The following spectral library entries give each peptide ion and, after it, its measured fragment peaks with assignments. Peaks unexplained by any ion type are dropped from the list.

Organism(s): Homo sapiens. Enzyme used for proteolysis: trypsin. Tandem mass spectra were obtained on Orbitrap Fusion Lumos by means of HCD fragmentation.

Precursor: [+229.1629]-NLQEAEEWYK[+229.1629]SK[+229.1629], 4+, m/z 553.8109
136.076 (110) Y immonium
159.092 (277) W immonium
173.092 (37) int. EA-CO
201.087 (64) int. EA
230.171 (265) whole tag
241.082 (123) int. EE-H2O
259.093 (32) int. EE
312.120 (22) int. EAE-H2O
316.219 (20) a1
330.130 (19) int. EAE
344.214 (302) b1
376.277 (114) y1
410.787 (385) y3^2
429.303 (86) a2
457.298 (364) b2
463.309 (240) y2
492.319 (623) y4^2
521.326 (33) int. YK[+229.1629]
557.362 (38) a3
585.357 (999) b3
640.874 (99) y6-H2O^2
649.880 (397) y6^2
686.403 (71) a4
696.391 (38) b4-H2O
697.373 (57) b4-NH3
705.395 (99) y7-H2O^2
707.406 (24) int. WYK[+229.1629]
714.399 (872) b4
740.910 (21) y8-H2O^2
749.919 (150) y8^2
757.437 (28) a5
768.411 (21) b5-NH3
785.436 (203) b5
805.438 (30) y9-H2O^2
805.939 (38) y9-H2O^2 iso1
814.441 (78) y9^2
886.485 (27) a6
914.477 (169) b6
1043.517 (162) b7
Probability correct: 0.99

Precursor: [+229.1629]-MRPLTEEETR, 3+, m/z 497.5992
112.087 (70) R-NH3 immonium
158.092 (174) y1-NH3
175.119 (498) y1
230.171 (484) whole tag
259.138 (75) y2-NH3
259.160 (118) b2^2
276.167 (999) y2
299.173 (188) b3-NH3^2
361.210 (144) b1
405.210 (162) y3
479.273 (262) b6^2
491.597 (104) parent-H2O^3
500.285 (814) b2-NH3
534.251 (282) y4
543.794 (509) b7^2
608.315 (604) b8^2
658.835 (139) b9^2
663.292 (286) y5
710.419 (166) b4-NH3
764.340 (458) y6
877.422 (105) y7
974.473 (305) y8
1086.576 (65) b7
Probability correct: 0.99

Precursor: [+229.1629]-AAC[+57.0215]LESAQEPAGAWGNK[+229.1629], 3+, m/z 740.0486
141.102 (149) int. PA-CO
159.077 (66) int. SA
159.091 (203) W immonium
169.097 (127) int. PA
200.102 (62) int. AQ
226.118 (337) int. PAG
230.170 (465) whole tag
240.097 (86) int. QE-H2O
258.109 (172) int. QE
273.212 (50) a1
297.156 (215) int. PAGA
301.208 (110) b1
358.699 (76) y4-NH3^2
372.245 (146) b2
376.276 (271) y1
490.319 (240) y2
504.279 (68) a3
515.289 (242) y8^2
532.275 (558) b3
547.340 (999) y3
617.362 (83) a4
645.360 (460) b4
733.419 (687) y4
746.406 (72) a5
774.401 (684) b5
804.455 (166) y5
843.420 (245) b6-H2O
914.462 (133) b7-H2O
1029.567 (682) y8
1032.539 (69) a8
1060.531 (302) b8
1158.621 (55) y9
1189.569 (357) b9
Probability correct: 0.99

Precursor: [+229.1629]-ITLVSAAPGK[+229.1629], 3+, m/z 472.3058
141.102 (11) int. AP-CO
155.082 (11) int. PG
159.076 (21) int. SA
169.097 (53) int. AP
230.171 (184) whole tag
265.679 (571) y3^2
301.199 (12) y4^2
315.260 (46) a1
343.255 (106) b1
376.277 (247) y1
426.293 (37) b2-H2O
433.298 (658) y2
444.303 (246) b2
512.338 (21) y3-H2O
529.389 (46) a3
530.351 (999) y3
539.375 (45) b3-H2O
557.387 (663) b3
601.388 (70) y4
628.462 (29) a4
656.456 (313) b4
672.424 (14) y5
715.491 (23) a5
725.477 (551) b5-H2O
743.487 (360) b5
759.457 (21) y6
786.531 (31) a6
796.514 (142) b6-H2O
814.524 (160) b6
885.563 (67) b7
Probability correct: 0.99

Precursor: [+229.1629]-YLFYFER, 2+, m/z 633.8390
120.081 (653) F immonium
136.076 (351) Y immonium
158.092 (124) y1-NH3
175.119 (943) y1
230.171 (913) whole tag
249.123 (74) int. FE-CO
261.159 (60) int. LF
277.118 (99) int. FE
283.144 (128) int. FY-CO
287.136 (153) y2-NH3
304.163 (63) y2
311.140 (95) int. FY
365.240 (216) a1
393.235 (477) b1
434.205 (133) y3-NH3
478.324 (92) a2
506.319 (514) b2
597.269 (89) y4-NH3
614.295 (123) y4
625.393 (118) a3
653.388 (999) b3
761.365 (256) y5
788.455 (206) a4
816.451 (977) b4
874.447 (432) y6
935.522 (114) a5
963.519 (304) b5
1092.557 (280) b6
Probability correct: 0.99

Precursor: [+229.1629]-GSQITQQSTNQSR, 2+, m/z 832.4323
175.118 (441) y1
230.169 (577) whole tag
474.286 (258) a3
487.225 (210) y4-NH3
502.280 (846) b3
587.370 (230) a4
615.365 (648) b4
692.335 (195) y6
716.411 (420) b5
820.385 (302) y7
823.420 (539) parent-H2O^2
823.917 (999) parent-NH3^2
844.465 (426) b6
948.456 (212) y8
972.522 (512) b7
1049.495 (636) y9
1162.583 (336) y10
1377.666 (227) y12
Probability correct: 0.99